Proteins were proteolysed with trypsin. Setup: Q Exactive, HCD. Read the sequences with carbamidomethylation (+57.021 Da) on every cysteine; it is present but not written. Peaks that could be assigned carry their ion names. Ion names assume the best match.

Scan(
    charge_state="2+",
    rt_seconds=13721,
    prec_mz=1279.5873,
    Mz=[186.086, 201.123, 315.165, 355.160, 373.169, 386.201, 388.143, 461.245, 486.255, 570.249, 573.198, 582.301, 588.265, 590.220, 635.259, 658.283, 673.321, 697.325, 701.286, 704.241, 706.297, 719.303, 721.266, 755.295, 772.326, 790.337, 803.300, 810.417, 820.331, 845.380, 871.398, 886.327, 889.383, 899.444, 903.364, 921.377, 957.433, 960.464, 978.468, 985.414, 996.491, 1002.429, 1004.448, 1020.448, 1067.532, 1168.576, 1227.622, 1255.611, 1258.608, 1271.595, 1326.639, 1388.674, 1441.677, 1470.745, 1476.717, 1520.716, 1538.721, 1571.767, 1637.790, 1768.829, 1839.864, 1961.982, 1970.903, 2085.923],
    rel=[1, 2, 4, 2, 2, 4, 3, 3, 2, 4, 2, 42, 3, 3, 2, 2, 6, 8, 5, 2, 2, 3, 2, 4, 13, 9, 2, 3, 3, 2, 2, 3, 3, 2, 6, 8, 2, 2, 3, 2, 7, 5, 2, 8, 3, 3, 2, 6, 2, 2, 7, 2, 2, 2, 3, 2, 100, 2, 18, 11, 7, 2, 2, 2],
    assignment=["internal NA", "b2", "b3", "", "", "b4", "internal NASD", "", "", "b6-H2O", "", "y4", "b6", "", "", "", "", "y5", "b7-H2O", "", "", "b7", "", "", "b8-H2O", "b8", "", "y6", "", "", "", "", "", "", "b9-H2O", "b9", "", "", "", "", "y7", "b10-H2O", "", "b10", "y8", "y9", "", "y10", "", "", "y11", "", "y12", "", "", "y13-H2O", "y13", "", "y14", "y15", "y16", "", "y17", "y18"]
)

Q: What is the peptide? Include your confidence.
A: SINASDMAMVPDASTAWIDPFYR (99%)